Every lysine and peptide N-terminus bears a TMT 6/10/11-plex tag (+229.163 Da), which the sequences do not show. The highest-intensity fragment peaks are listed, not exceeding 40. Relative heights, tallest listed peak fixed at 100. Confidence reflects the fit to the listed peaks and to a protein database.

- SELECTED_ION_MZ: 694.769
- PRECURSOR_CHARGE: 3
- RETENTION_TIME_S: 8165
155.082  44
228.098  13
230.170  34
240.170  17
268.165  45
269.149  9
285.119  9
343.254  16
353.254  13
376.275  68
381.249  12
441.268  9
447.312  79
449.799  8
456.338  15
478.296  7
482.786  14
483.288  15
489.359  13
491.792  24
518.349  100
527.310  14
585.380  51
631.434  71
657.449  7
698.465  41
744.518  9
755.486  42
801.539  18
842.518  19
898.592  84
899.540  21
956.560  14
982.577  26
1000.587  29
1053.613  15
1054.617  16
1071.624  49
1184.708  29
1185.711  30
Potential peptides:
#1 ILELGSGTALPGILAAK, 0.99
Modified residues: only the fixed ones
Molecular formula: C90[13C]8H170N20[15N]2O26
Calculated monoisotopic mass: 2081.2866 Da
Source protein: Histone-arginine methyltransferase METTL23 (Dmel\CG5013, Q9VEZ4)
Precursor neutral mass: 2081.285 Da
Residues whose order the peaks leave open: none
Assigned peaks: 155.082 [PG internal] | 230.170 [tag ion] | 268.165 [LPG internal] | 343.254 [b1] | 376.275 [y1] | 381.249 [LPGI internal] | 447.312 [y2] | 449.799 [y7²⁺] | 456.338 [b2] | 518.349 [y3] | 585.380 [b3] | 631.434 [y4] | 698.465 [b4] | 744.518 [y5] | 755.486 [b5] | 801.539 [y6] | 842.518 [b6] | 898.592 [y7] | 899.540 [b7] | 982.577 [b8-H2O] | 1000.587 [b8] | 1053.613 [b9-H2O] | 1054.617 [b9-H2O+i] | 1071.624 [b9] | 1184.708 [b10] | 1185.711 [b10+i]

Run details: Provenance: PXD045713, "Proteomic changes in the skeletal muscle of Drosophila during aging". The sample derives from Drosophila melanogaster. The sample: run type: fraction series; strain: w1118; material: thorax (skeletal muscle), male; mixed conditions: age 1 week and 8 weeks; fraction: 14. The enzyme used for digestion was trypsin. The spectra come from Orbitrap Fusion, and fragmentation was by HCD.